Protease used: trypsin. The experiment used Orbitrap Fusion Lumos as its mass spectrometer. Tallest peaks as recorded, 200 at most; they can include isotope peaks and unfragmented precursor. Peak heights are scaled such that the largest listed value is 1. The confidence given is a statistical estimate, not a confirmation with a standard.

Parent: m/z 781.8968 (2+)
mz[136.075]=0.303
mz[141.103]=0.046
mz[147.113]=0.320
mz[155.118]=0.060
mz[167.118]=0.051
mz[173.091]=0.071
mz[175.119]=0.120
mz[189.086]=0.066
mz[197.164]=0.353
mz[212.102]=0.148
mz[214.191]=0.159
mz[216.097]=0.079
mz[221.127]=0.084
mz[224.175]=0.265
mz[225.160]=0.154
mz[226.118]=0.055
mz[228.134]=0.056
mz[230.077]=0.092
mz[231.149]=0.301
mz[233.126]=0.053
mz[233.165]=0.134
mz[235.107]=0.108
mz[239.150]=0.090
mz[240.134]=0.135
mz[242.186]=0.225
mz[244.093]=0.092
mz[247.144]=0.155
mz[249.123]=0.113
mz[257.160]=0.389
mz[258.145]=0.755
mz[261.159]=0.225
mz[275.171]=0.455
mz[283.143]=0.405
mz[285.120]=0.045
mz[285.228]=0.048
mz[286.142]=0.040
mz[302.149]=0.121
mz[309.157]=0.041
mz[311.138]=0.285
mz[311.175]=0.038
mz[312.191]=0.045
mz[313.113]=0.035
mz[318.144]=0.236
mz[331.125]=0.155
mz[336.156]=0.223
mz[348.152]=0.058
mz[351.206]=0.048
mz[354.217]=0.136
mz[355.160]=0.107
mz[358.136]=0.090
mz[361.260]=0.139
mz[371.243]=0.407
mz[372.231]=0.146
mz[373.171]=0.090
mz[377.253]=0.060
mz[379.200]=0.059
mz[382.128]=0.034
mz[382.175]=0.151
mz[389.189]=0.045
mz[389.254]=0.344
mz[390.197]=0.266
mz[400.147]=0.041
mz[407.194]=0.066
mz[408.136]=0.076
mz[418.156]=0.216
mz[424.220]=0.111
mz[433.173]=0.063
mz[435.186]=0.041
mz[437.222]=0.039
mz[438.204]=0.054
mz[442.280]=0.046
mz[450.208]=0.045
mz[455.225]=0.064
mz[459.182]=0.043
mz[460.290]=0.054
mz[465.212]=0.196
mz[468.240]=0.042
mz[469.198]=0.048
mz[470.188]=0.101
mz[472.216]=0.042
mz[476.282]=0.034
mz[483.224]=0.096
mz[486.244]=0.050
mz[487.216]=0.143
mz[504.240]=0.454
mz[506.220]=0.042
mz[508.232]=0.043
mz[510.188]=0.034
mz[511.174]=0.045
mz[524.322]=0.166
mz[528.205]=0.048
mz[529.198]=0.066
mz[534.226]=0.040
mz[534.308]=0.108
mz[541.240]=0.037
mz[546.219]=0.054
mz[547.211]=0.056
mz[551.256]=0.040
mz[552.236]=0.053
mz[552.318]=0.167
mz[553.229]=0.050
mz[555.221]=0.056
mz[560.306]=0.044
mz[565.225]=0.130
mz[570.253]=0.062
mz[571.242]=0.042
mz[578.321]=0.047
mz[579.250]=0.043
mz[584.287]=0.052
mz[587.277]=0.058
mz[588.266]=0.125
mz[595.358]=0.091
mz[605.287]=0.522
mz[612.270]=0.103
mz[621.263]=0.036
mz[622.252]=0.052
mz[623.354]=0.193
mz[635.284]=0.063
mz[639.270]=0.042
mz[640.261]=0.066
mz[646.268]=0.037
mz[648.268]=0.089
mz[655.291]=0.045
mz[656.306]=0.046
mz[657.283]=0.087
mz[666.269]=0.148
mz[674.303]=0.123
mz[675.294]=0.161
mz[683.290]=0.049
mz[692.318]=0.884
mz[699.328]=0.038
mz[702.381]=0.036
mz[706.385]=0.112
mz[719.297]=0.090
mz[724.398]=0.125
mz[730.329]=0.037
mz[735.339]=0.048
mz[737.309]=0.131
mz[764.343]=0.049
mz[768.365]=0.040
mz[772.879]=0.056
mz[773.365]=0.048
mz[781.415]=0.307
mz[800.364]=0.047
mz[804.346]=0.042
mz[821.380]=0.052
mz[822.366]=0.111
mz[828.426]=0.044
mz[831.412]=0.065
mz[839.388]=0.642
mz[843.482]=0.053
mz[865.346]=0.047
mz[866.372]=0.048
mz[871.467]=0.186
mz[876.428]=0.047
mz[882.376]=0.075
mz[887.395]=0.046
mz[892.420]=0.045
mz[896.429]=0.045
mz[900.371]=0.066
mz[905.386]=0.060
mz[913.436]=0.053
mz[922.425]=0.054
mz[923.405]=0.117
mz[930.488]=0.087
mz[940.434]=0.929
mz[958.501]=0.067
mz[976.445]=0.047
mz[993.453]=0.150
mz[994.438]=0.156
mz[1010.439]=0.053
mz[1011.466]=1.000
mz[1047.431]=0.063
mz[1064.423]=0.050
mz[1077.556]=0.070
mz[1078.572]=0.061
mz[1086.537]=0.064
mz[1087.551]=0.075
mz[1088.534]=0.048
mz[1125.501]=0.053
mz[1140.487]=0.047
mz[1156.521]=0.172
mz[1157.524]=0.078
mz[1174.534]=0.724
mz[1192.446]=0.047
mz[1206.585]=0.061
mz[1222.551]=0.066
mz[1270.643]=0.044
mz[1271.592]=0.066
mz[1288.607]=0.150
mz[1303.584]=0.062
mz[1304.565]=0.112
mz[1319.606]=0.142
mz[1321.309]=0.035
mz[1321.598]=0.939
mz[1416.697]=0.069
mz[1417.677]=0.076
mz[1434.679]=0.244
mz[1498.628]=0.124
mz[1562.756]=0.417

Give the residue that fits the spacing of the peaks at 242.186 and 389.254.
A gap of 147.068 fits phenylalanine (F), residue mass 147.068.

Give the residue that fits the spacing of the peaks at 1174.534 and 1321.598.
Gap: 147.064 | Match: phenylalanine (F) | Residue mass: 147.068

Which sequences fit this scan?
KLFYATFSTNDQK
Confidence: secure

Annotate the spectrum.
m/z 1011.466: y9
m/z 1321.598: y11
m/z 940.434: y8
m/z 692.318: y6
m/z 258.145: y2-NH3
m/z 1174.534: y10
m/z 839.388: y7
m/z 605.287: y5
m/z 275.171: y2
m/z 504.240: y4
m/z 371.243: b3-H2O
m/z 283.143: FY-CO internal
m/z 257.160: y2-H2O
m/z 389.254: b3
m/z 147.113: y1
m/z 136.075: Imm-Y
m/z 311.138: FY internal
m/z 390.197: y3
m/z 224.175: b2-H2O
m/z 1434.679: y12
m/z 318.144: YAT-H2O internal
m/z 261.159: LF internal
m/z 242.186: b2
m/z 336.156: YAT internal
m/z 418.156: STND internal
m/z 623.354: b5
m/z 871.467: b7
m/z 1156.521: y10-H2O
m/z 552.318: b4
m/z 524.322: a4
m/z 675.294: y6-NH3
m/z 214.191: a2
m/z 994.438: y9-NH3
m/z 331.125: TND internal
m/z 225.160: b2-NH3
m/z 382.175: FYA internal
m/z 993.453: y9-H2O
m/z 1288.607: b11
m/z 372.231: b3-NH3
m/z 487.216: y4-NH3
m/z 361.260: a3
m/z 233.165: LF-CO internal
m/z 724.398: b6
m/z 588.266: y5-NH3
m/z 674.303: y6-H2O
m/z 923.405: y8-NH3
m/z 249.123: TF internal
m/z 706.385: b6-H2O
m/z 1304.565: y11-NH3
m/z 424.220: LFY internal
m/z 822.366: y7-NH3
m/z 235.107: YA internal
m/z 534.308: b4-H2O
m/z 483.224: FYAT internal
m/z 244.093: DQ internal
m/z 230.077: ND internal
m/z 595.358: a5
m/z 373.171: y3-NH3
m/z 358.136: NDQ internal
m/z 221.127: TF-CO internal
m/z 216.097: TN internal
m/z 1157.524: y10-H2O isotope
m/z 173.091: AT internal
m/z 958.501: b8
m/z 189.086: ST internal
m/z 1271.592: b11-NH3
m/z 407.194: ATFS internal
m/z 1303.584: y11-H2O
m/z 587.277: y5-H2O
m/z 922.425: y8-H2O
m/z 821.380: y7-H2O
m/z 459.182: TNDQ internal
m/z 313.113: TND-H2O internal